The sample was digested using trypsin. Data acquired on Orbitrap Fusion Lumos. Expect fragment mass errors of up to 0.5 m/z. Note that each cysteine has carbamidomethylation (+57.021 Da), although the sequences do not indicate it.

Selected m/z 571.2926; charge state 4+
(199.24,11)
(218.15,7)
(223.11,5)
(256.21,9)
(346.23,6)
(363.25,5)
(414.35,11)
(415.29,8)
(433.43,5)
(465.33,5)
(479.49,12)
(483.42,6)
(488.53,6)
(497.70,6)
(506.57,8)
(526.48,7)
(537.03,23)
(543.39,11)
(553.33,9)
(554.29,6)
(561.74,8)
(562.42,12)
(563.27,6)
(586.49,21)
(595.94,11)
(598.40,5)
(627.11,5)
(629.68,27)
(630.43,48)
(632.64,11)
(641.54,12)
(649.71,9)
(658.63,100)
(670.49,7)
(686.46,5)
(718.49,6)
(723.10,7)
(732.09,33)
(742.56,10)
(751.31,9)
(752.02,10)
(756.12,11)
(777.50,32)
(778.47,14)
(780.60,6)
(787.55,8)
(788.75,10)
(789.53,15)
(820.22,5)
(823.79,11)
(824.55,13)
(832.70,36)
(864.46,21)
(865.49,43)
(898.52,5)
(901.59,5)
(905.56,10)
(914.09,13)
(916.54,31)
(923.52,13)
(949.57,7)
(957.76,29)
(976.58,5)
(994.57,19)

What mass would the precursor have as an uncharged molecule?
M = (m/z − 1.00728) × 4 = 2281.141 Da.

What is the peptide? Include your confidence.
1. AALLSYSNFGSVDNEGTRKPR (0.99)

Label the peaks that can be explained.
y12++ 658.63
y15++ 832.70
y13++ 732.09
y17++ or y8 957.76
y11++ 629.68
y9++ 537.03
y10++ 586.49
y16++ 914.09
y8++ 479.49
y14++ 788.75
b3 256.21
b9-H2O 949.57